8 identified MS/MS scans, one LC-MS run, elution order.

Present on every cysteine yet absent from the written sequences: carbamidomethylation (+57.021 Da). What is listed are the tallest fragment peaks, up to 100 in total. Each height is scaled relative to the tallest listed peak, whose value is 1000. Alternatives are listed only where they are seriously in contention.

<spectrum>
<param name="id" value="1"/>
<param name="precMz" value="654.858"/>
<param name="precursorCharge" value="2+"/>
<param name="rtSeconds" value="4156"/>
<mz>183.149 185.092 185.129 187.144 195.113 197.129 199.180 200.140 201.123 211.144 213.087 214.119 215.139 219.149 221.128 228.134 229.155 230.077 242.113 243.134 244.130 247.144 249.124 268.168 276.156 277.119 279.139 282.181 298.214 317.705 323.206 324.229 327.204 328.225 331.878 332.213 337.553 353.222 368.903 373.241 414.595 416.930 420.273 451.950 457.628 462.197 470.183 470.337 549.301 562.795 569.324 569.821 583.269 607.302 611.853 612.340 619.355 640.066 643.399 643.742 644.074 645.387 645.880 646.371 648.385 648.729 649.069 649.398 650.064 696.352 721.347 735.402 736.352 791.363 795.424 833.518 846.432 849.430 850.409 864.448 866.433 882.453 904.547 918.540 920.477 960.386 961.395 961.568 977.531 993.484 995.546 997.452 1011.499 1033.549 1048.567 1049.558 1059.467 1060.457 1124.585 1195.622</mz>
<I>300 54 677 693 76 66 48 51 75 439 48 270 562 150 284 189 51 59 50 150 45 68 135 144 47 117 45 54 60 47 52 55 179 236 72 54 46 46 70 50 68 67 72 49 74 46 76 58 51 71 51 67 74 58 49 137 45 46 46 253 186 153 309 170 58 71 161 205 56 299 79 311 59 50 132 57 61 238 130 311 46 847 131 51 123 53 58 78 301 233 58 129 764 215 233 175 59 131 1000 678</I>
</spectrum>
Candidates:
1) IALESVLLGDKE with a sodium ion in place of a proton (+21.982 Da); the site is not settled	90%
Peak assignments: b2 at 185.129, y2 at 276.156, b3 at 298.214, y4 at 470.183, y10++ at 562.795, y5 at 583.269, y6 at 696.352, y7 at 795.424, y8-H2O at 864.448, y8 at 882.453, y9-H2O at 993.484, y9 at 1011.499, b10 at 1033.549, y10 at 1124.585, y11 at 1195.622

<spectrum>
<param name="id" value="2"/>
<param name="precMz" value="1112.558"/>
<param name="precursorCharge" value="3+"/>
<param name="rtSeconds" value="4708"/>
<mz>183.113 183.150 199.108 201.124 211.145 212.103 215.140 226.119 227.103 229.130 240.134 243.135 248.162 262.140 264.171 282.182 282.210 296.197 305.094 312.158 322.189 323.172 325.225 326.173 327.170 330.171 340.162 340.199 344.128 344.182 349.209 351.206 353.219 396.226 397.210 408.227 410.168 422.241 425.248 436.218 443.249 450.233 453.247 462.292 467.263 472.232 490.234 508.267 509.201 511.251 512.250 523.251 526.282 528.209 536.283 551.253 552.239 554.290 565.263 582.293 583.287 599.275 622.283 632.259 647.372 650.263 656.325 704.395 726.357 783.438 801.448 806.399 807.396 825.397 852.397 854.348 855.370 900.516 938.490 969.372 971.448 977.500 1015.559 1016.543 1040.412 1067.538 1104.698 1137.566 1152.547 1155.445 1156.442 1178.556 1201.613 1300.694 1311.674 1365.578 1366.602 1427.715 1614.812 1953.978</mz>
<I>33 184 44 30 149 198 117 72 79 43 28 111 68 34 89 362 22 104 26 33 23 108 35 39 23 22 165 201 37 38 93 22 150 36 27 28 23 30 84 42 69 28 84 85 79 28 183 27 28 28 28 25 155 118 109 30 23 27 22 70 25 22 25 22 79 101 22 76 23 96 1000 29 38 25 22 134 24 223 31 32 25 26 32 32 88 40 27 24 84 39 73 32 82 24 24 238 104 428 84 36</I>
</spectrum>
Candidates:
1) APLANN(deam)GSVLEQSTPNKWPEWDVPGGQLTTK	95%
Peak assignments: int. PL-CO at 183.150, int. TP at 199.108, int. PL at 211.145, int. PN at 212.103, int. LT at 215.140, int. PE at 227.103, int. LE at 243.135, y2 at 248.162, b3-H2O at 264.171, b3 at 282.182, int. DVP at 312.158, a4 at 325.225, int. PGGQ at 340.162, int. PNK at 340.199, y3 at 349.209, b4 at 353.219, int. PLAN at 396.226, b5-NH3 at 450.233, int. PGGQL at 453.247, y4 at 462.292, b5 at 467.263, int. PLANN(deam) at 511.251, int. PNKW at 526.282, int. PEWD at 528.209, a6 at 554.290, b6-NH3 at 565.263, b6 at 582.293, b7-NH3 at 622.283, y6 at 647.372, y7 at 704.395, y8-H2O at 783.438, y8 at 801.448, y14++ at 807.396, y9 at 900.516, b10 at 938.490, b11 at 1067.538, b21-NH3++ at 1152.547, b12-NH3 at 1178.556, y11 at 1201.613, y13 at 1427.715

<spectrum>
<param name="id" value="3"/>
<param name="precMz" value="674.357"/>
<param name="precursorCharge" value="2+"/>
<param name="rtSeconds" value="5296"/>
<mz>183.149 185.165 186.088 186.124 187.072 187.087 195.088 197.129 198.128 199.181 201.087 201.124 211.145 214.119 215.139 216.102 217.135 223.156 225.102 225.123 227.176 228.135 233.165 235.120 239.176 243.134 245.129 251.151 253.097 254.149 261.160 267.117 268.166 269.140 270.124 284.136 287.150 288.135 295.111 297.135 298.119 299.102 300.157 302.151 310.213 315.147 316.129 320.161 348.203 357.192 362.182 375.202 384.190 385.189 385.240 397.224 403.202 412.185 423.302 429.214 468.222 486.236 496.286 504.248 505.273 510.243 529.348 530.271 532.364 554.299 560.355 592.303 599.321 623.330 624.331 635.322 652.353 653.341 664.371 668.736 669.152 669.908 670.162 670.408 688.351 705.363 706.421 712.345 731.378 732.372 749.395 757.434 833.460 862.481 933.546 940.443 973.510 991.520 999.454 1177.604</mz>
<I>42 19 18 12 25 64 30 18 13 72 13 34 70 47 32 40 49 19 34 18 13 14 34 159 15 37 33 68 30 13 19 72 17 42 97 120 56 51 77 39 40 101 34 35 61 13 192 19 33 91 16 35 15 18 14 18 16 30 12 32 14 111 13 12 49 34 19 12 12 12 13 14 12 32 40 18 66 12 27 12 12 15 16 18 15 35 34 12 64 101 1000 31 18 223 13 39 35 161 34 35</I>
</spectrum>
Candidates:
1) GLWELPFGTTAR	99%
Peak assignments: int. LP-CO at 183.149, int. LP at 211.145, int. EL-CO at 215.139, int. PF-CO at 217.135, int. EL-H2O at 225.123, int. EL at 243.134, int. PF at 245.129, int. WE-CO at 288.135, int. WE-H2O at 298.119, int. PFG at 302.151, int. WE at 316.129, b3 at 357.192, y7++ at 375.202, int. PFGT at 403.202, int. LWE at 429.214, b4-H2O at 468.222, b4 at 486.236, int. PFGTT at 504.248, y5 at 505.273, b5 at 599.321, y6-NH3 at 635.322, y7-H2O at 731.378, y7-NH3 at 732.372, y7 at 749.395, y8 at 862.481, y9-H2O at 973.510, y9 at 991.520, y10 at 1177.604

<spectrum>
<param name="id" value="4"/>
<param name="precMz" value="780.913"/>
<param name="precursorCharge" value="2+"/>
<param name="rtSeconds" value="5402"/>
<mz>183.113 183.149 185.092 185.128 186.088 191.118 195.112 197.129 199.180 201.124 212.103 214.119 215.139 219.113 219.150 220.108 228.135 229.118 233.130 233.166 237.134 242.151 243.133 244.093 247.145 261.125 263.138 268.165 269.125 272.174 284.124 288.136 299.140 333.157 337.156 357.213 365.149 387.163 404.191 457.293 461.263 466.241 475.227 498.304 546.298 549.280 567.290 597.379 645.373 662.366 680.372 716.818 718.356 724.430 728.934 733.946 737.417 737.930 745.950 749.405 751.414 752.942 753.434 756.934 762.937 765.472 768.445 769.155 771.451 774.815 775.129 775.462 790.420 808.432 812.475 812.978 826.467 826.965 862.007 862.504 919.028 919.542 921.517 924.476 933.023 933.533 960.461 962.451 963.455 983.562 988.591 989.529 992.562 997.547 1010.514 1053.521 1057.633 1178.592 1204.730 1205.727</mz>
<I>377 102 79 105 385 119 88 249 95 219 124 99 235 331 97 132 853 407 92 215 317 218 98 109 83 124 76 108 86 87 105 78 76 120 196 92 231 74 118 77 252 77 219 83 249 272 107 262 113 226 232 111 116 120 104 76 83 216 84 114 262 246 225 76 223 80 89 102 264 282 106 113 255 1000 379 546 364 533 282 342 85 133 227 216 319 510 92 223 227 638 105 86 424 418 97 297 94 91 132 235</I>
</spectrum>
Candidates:
1) VHSAATIAGIAFANAF	99%
Peak assignments: y2-H2O at 219.113, b2 at 237.134, y3-H2O at 333.157, y4-H2O at 404.191, b10++ at 461.263, b5 at 466.241, b6-H2O at 549.280, b6 at 567.290, b7-H2O at 662.366, b7 at 680.372, b8 at 751.414, b9-H2O at 790.420, b9 at 808.432, b10 at 921.517, b11 at 992.562

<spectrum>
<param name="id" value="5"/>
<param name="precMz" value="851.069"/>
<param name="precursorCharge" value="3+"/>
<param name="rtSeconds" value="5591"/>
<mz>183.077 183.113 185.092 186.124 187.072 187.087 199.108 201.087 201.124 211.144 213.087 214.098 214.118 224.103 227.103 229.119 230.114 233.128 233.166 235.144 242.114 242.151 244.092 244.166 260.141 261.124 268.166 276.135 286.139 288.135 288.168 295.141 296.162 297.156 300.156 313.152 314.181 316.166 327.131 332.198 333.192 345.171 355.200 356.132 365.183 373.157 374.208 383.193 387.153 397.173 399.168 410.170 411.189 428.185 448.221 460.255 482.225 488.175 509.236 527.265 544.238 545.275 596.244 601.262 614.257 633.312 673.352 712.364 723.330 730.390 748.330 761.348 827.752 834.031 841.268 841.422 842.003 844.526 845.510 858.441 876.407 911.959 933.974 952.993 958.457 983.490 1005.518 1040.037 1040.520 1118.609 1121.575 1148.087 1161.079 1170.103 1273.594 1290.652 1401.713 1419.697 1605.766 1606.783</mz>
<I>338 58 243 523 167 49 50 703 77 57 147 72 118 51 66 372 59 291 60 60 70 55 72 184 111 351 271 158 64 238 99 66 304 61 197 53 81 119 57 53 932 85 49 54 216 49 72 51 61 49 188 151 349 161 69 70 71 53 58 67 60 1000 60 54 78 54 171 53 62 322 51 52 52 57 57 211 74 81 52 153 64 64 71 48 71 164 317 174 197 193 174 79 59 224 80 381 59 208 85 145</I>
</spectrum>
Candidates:
1) EAIDAGTTWWEGDLFQGKPDWK selected as M+1	99%
Peak assignments: b2-H2O at 183.077, b2 at 201.087, int. AGT at 230.114, int. DAG at 244.092, int. GDL at 286.139, b3-H2O at 296.162, int. AID at 300.156, int. QGK at 314.181, y2-NH3 at 316.166, y2 at 333.192, int. PDW at 399.168, b4-H2O at 411.189, y3 at 448.221, b5-H2O at 482.225, y4-H2O at 527.265, y4 at 545.275, y6 at 730.390, y7-NH3 at 841.422, y7 at 858.441, y8 at 1005.518, y9 at 1118.609, y11 at 1290.652, y12 at 1419.697, y13 at 1605.766, y13 isotope at 1606.783

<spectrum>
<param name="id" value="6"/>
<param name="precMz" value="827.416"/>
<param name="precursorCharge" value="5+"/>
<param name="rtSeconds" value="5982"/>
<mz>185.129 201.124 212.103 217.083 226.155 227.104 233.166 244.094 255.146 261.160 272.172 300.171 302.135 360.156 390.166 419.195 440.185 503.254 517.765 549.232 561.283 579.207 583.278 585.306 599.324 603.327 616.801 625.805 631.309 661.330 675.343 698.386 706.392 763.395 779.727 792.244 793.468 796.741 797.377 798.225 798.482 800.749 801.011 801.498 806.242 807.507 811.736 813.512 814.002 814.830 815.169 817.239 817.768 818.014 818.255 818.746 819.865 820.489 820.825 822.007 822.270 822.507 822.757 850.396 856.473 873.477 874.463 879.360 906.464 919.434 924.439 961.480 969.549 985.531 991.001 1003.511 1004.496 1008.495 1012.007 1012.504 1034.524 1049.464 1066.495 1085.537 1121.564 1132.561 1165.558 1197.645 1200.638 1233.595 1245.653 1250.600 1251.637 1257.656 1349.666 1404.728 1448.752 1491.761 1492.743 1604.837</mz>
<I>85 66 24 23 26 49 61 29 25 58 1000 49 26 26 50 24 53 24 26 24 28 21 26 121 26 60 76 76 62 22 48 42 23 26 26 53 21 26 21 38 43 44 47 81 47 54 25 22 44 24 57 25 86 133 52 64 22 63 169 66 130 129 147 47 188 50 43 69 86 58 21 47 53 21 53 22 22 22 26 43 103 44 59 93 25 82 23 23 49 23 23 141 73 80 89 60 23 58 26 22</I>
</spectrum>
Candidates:
1) AIAELAHAEQSEVVASAYGDQDLSFGPEYIIPKPFDPR selected as M+2	90%
Peak assignments: b2 at 185.129, y2-NH3 at 255.146, y2 at 272.172, int. PFD at 360.156, int. PEY at 390.166, int. PEYI at 503.254, b10++ at 517.765, b11++ at 561.283, int. PKPFD at 585.306, b12-H2O++ at 616.801, b12++ at 625.805, y5 at 631.309, b13++ at 675.343, b7 at 706.392, y21+++ at 818.746, y7 at 856.473, b9 at 906.464, y8 at 969.549, b10 at 1034.524, b11 at 1121.564, b12-NH3 at 1233.595, b12 at 1250.600, b13 at 1349.666, b14 at 1448.752

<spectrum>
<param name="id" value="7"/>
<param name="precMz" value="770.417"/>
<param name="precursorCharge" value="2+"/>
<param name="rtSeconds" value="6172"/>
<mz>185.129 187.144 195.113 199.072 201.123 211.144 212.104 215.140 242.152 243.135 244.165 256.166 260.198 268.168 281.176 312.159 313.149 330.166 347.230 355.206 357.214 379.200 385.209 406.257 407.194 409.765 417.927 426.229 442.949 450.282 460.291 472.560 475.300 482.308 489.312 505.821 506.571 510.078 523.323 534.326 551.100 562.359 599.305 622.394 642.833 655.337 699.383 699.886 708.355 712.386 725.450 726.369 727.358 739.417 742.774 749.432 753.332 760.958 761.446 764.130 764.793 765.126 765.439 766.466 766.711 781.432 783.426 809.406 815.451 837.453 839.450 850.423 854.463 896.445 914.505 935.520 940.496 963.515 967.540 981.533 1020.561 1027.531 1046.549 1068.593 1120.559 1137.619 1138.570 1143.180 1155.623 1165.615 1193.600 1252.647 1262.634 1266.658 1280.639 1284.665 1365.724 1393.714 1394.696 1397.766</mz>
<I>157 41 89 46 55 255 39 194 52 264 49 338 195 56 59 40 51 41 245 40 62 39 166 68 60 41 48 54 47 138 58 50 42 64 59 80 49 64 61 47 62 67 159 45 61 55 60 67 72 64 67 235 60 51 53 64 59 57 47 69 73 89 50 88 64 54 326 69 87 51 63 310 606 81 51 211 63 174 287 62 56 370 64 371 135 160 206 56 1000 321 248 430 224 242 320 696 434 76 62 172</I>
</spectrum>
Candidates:
1) AALESTLAAITESLK, carrying a sodium ion in place of a proton (+21.982 Da) at an undetermined site	90%
Peak assignments: int. AL at 185.129, int. TL-CO at 187.144, int. SL at 201.123, int. TL at 215.140, int. LE at 243.135, b3 at 256.166, y2 at 260.198, int. LES at 330.166, y3 at 347.230, a4 at 357.214, b4 at 385.209, y5 at 599.305, y12++ at 642.833, y13++ at 699.383, y13++ isotope at 699.886, y6 at 712.386, y7 at 783.426, y8 at 854.463, y9 at 967.540, y10 at 1068.593, y11-H2O at 1137.619, y11 at 1155.623, a12 at 1165.615, b12 at 1193.600, a13 at 1252.647, b13-H2O at 1262.634, y12-H2O at 1266.658, b13 at 1280.639, y12 at 1284.665, a14 at 1365.724, b14 at 1393.714, y13 at 1397.766

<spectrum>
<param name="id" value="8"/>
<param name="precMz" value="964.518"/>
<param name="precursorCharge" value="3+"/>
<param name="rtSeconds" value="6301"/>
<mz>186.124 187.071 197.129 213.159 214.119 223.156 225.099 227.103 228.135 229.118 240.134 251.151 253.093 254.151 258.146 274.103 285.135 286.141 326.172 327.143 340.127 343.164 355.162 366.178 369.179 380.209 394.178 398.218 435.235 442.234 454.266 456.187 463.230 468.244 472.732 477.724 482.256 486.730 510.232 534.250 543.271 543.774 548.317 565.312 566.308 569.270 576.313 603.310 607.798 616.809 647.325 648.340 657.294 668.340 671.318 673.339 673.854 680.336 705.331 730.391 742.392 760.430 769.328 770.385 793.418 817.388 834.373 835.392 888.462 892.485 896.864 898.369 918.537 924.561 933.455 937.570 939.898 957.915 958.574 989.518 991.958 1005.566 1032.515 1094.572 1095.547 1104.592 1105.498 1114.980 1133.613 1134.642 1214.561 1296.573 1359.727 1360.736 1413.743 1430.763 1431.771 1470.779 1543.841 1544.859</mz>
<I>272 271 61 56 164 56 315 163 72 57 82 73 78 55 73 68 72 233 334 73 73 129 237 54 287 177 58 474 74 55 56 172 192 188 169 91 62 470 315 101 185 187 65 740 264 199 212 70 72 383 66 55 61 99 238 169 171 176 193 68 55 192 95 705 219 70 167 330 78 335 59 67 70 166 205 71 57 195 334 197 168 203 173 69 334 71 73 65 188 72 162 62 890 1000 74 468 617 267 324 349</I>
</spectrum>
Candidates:
1) LFHSDAVPIDHLIAPEQLVIDNIYR selected as M+3	99%
Peak assignments: int. SDA at 274.103, int. DAV at 286.141, int. PID at 326.172, int. HSD at 340.127, int. PEQ at 355.162, int. IDH at 366.178, b3-H2O at 380.209, b3 at 398.218, int. PIDH at 463.230, int. PEQL at 468.244, y4 at 565.312, int. PIDHL at 576.313, b11-H2O++ at 607.798, b11++ at 616.809, b6 at 671.318, b12++ at 673.339, y5 at 680.336, a7 at 742.392, b7 at 770.385, y6 at 793.418, y7 at 892.485, y8 at 1005.566, b10 at 1095.547, y9 at 1133.613, y11 at 1359.727, y11 isotope at 1360.736, y12-NH3 at 1413.743, y12 at 1430.763, y12 isotope at 1431.771, y13 at 1543.841

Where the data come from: Proteomics of empty E. coli prey bdelloplasts left after predation by a Bdellovibrio bacteriovorus mutant lacking the MIDAS adhesin gene bd0875. The aim was to show that predator proteins secreted during failed invasion remain in the dead prey. A single enriched sample was analysed. Recorded for this sample: organism: Escherichia coli prey with Bdellovibrio bacteriovorus predator; strain: B. bacteriovorus HD100 Δbd0875 on E. coli S17-1; material: empty bdelloplasts enriched by Percoll gradient; genotype: predator deletion of bd0875 (MIDAS adhesin). The proteins were cleaved with trypsin. The instrument in this experiment was Q Exactive; ions were fragmented by HCD.